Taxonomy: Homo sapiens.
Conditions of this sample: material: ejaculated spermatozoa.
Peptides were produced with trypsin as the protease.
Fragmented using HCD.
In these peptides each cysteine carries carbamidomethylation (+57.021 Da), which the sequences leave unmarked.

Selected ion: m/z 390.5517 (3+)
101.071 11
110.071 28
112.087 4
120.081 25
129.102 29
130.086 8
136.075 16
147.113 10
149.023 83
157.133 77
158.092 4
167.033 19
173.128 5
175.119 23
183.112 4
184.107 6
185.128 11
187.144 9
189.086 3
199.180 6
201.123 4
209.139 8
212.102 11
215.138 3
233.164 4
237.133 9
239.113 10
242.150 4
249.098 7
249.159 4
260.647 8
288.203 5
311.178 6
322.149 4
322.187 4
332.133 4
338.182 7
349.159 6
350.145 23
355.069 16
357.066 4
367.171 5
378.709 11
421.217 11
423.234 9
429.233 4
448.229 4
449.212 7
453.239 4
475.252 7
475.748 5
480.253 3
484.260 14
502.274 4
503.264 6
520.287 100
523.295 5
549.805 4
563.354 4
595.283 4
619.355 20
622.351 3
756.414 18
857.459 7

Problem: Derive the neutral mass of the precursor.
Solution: The expression (m/z − 1.00728) × 3 evaluates to 1168.633 Da.

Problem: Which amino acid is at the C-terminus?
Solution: That is arginine (R).

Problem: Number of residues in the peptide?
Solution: The peptide is 10 residues long.

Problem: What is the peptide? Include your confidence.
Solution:
  ALQTHVPTFR | 99%

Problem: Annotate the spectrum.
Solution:
m/z 101.07: immonium Q
m/z 110.07: immonium H
m/z 112.09: immonium R-NH3
m/z 120.08: immonium F
m/z 157.13: a2
m/z 158.09: y1-NH3
m/z 175.12: y1
m/z 185.13: b2
m/z 209.14: int(HV-CO)
m/z 237.13: int(HV)
m/z 239.11: int(TH)
m/z 242.15: int(LQ)
m/z 260.65: y4++
m/z 322.19: y2
m/z 338.18: int(THV)
m/z 349.16: int(QTH-H2O)
m/z 367.17: int(QTH)
m/z 378.71: y6++
m/z 423.23: y3
m/z 429.23: y7++
m/z 480.25: int(LQTH)
m/z 484.26: y8-H2O++
m/z 502.27: y4-H2O
m/z 503.26: y4-NH3
m/z 520.29: y4
m/z 549.81: y9++
m/z 619.36: y5
m/z 756.41: y6
m/z 857.46: y7